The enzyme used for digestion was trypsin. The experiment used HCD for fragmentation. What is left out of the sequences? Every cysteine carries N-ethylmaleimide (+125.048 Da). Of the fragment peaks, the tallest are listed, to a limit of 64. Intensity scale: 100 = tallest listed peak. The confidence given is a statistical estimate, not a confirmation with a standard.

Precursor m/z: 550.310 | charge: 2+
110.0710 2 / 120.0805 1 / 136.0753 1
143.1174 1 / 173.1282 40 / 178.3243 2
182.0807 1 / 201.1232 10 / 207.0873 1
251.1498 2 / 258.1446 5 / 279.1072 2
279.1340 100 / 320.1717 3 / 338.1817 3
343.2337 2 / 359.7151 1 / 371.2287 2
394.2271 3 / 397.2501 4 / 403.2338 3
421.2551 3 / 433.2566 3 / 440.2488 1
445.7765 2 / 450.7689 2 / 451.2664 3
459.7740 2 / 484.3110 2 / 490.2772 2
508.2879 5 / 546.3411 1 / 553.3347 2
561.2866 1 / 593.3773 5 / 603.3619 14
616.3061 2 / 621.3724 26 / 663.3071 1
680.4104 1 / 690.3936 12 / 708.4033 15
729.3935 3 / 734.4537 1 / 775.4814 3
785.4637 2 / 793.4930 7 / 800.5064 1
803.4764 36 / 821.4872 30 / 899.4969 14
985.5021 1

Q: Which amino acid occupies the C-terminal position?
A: That is tyrosine (Y).

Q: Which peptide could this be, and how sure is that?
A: SLGILHSIPY (prob. 99%)

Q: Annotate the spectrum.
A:
ion	m/z
imm. H	110.07
imm. Y	136.08
a2	173.13
y1	182.08
b2	201.12
int(LH)	251.15
b3	258.14
y2	279.13
int(LHS-H2O)	320.17
int(LHS)	338.18
a4	343.23
b4	371.23
int(GILH)	421.26
b9-H2O++	450.77
int(ILHS)	451.27
b9++	459.77
b5	484.31
a6	593.38
b6-H2O	603.36
y5	616.31
b6	621.37
a7	680.41
b7-H2O	690.39
b7	708.40
y6	729.39
a8	793.49
b8-H2O	803.48
b8	821.49
y8	899.50

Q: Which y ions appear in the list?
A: y1, y2, y5, y6 and y8.

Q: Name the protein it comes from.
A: Phosphopantothenate-cysteine ligase (Rt10032_c02g1026, A0A511K9K0, Rhodotorula toruloides), residues 201 to 210; the same sequence is also encoded elsewhere (other genes: 2).